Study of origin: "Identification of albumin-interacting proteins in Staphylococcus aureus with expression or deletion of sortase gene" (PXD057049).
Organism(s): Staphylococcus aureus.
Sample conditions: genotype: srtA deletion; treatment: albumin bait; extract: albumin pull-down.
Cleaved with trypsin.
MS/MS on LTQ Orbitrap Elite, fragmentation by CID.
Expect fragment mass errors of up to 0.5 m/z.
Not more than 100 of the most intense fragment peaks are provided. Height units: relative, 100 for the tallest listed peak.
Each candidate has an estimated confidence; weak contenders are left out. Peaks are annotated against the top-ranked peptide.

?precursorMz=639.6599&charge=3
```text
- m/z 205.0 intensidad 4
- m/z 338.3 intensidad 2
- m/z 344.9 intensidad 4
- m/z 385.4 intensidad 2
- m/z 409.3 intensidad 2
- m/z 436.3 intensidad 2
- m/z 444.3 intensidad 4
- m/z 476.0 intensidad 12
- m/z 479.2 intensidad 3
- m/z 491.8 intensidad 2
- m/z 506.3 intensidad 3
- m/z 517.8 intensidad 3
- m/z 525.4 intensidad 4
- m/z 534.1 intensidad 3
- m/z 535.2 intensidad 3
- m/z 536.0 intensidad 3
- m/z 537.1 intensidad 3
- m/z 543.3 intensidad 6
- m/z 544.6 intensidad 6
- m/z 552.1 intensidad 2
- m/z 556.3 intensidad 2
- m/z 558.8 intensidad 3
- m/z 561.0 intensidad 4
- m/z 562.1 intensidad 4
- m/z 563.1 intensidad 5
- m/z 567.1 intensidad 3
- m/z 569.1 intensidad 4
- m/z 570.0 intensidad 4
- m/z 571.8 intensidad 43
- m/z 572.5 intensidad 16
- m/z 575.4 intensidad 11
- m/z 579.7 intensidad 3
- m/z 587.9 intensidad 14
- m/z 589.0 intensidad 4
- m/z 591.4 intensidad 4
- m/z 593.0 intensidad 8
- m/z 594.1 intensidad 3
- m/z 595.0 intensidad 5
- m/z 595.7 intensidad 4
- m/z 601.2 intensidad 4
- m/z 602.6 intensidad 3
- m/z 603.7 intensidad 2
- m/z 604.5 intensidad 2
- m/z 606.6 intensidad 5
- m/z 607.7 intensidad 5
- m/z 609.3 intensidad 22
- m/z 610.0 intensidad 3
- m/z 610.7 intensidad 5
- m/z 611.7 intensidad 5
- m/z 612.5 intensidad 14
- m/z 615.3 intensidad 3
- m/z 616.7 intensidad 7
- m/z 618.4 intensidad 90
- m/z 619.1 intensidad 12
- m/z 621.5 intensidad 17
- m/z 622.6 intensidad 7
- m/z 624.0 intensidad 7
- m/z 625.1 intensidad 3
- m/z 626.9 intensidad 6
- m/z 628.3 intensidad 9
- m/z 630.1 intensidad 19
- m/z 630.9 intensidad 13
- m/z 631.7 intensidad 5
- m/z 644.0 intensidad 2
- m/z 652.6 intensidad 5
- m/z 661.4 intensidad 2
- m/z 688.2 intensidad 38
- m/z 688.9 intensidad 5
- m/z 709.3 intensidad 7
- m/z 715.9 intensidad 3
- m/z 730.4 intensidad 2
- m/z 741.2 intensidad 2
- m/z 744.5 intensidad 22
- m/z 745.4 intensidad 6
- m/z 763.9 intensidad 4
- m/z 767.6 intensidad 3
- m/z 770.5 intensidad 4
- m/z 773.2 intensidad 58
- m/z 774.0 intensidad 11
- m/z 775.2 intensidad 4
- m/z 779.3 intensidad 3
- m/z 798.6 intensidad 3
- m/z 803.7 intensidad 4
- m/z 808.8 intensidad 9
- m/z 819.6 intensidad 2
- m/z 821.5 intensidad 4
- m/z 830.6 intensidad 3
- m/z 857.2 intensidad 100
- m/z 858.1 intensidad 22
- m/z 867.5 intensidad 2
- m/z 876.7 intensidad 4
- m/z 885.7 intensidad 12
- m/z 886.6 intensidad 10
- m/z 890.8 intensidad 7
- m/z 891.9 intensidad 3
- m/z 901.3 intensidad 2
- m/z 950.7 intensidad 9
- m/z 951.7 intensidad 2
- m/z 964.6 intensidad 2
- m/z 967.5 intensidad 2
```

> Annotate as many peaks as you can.
y8 950.7
y10 2+ 587.9
y12 2+ 688.2
y13 2+ 744.5
y14 2+ 773.2
y15 2+ 808.8
y16 2+ 857.2
y16 3+ 571.8
y17 2+ 885.7
b2 205.0
b6 543.3
b10 967.5
y8 iso1 951.7

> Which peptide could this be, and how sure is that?
M[Oxidation]GPAGLAESHPHNIQITK
Match confidence: firm, 99%